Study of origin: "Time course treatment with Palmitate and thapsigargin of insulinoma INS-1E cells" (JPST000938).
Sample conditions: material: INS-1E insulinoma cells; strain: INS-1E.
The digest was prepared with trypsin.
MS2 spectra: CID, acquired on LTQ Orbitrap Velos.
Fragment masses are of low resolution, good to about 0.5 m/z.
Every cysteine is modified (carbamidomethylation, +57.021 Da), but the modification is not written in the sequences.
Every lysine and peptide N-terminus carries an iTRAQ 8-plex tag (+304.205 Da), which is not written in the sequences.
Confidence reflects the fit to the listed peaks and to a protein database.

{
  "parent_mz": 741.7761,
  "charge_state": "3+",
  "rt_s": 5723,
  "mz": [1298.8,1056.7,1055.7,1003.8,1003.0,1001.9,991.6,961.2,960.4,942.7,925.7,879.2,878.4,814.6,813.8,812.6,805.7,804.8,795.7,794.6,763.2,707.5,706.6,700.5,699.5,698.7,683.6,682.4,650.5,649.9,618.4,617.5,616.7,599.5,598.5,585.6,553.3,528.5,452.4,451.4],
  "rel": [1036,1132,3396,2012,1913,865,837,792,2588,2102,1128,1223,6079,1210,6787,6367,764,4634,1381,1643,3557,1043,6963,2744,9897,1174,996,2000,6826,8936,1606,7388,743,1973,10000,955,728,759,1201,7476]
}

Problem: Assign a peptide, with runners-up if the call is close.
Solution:
  QAIPDIINEILTFK 99%

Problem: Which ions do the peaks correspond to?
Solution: y1 at 451.4; y2 at 598.5; y3 at 699.5; y4 at 812.6; y5 at 925.7; b3 at 617.5; b6 at 942.7; b7 at 1055.7; b7++ at 528.5; b8++ at 585.6; b9 at 1298.8; b9++ at 649.9; b10++ at 706.6; b11++ at 763.2; b12++ at 813.8; y3-NH3 at 682.4; y4-H2O at 794.6; b13-H2O++ at 878.4; y1 13C at 452.4; b3 13C at 618.4; y3-NH3 13C at 683.6; y3 13C at 700.5; b7 13C at 1056.7

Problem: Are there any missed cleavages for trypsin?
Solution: None were missed.